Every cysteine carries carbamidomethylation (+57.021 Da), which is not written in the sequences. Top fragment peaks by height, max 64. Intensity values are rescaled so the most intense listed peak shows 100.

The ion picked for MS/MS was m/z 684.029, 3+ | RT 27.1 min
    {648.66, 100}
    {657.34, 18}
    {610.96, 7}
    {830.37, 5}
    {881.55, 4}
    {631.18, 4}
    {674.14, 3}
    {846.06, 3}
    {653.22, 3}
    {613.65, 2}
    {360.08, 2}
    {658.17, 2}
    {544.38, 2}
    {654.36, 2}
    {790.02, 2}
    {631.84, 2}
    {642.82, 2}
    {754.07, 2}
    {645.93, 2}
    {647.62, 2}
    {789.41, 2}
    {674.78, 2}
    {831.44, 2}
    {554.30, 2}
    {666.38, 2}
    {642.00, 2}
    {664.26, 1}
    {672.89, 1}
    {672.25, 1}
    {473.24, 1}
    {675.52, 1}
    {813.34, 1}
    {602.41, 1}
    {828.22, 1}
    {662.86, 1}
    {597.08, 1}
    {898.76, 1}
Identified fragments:
| m/z | ion |
|---|---|
| 360.08 | y3 |
| 544.38 | y5 |
| 610.96 | b12 2+ |
| 653.22 | b6 |
| 830.37 | y8 |
| 831.44 | y8 M+1 |
| 846.06 | b17 2+ |
| 881.55 | b18 2+ |
Candidates:
1. VHLTTTDPAGNISAQAIANR, 99%
Modifications: none | Elemental formula: C86H144N28O30 | Bonds covered: 5 of 19 | Protein match: Arsenical pump-driving ATPase (arsA, A0AAC9W297) | Organism: Eubacterium limosum | Observed mass: 2049.065 Da | Residues whose order the peaks leave open: V1-T6, D7-I12, S13-Q15, A16-I17, N19-R20

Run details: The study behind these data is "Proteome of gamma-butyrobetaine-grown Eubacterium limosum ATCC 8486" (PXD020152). Source species: Eubacterium limosum. Recorded for this sample: strain: ATCC 8486; genome: CP019962.1; material: cells; treatment: gamma-butyrobetaine as growth substrate; dose: 50 mM; medium: defined anaerobic low salt medium. The proteins had been digested by trypsin. Measured on Orbitrap Fusion. The fragment scans are low resolution (about ±0.5 m/z).